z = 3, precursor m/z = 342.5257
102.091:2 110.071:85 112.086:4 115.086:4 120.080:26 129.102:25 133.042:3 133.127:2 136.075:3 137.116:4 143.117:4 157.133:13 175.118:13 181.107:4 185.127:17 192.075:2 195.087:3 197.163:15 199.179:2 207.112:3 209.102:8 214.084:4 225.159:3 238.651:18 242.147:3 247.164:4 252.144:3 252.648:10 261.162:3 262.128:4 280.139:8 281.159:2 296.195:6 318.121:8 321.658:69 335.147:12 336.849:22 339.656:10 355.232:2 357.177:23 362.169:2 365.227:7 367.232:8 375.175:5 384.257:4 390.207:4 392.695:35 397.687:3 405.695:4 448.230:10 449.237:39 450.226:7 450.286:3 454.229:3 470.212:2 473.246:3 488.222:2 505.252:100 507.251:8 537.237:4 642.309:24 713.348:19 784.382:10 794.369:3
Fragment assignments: 505.25 [y4]; 110.07 [Imm-H]; 321.66 [y5(2+)]; 449.24 [y8(2+)]; 392.70 [y7(2+)]; 642.31 [y5]; 357.18 [y6(2+)]; 336.85 [precursor-NH3(3+)]; 713.35 [y6]; 185.13 [IA internal]; 175.12 [y1]; 157.13 [IA-CO internal]; 335.15 [y2]; 252.65 [b5-NH3(2+)]; 448.23 [y3]; 784.38 [y7]; 280.14 [AAH internal]; 209.10 [AH internal]; 318.12 [y2-NH3]; 367.23 [b4-NH3]; 296.20 [b3-NH3]; 181.11 [AH-CO internal]; 384.26 [b4]; 112.09 [Imm-R-NH3]; 261.16 [b5(2+)]; 195.09 [HG internal]; 133.04 [Imm-C(cam)]; 225.16 [b2-NH3]; 488.22 [y4-NH3]; 281.16 [b6-NH3(2+)]
Proposed peptide: KIAAHGLC(+57.02)R [99%]
Theoretical neutral mass: 1024.5600 Da
Error: -4.6 ppm
Share of listed intensity explained: 74%
Bond coverage: 8 of 8
Source protein: Protein FAM91A1 (FAM91A1, Q658Y4)
Residues: 743-751
Species: Homo sapiens

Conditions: Sample organism: Homo sapiens. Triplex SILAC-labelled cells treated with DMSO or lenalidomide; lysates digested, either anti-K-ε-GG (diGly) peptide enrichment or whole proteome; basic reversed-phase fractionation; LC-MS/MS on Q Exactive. Sample details: extract: whole proteome; method: triplex SILAC (light/medium/heavy), basic reversed-phase fractionation, Q Exactive; silac mix: light lenalidomide 1 uM, medium lenalidomide 10 uM, heavy DMSO; fraction: 22. The digest was prepared with trypsin. Acquired with HCD fragmentation.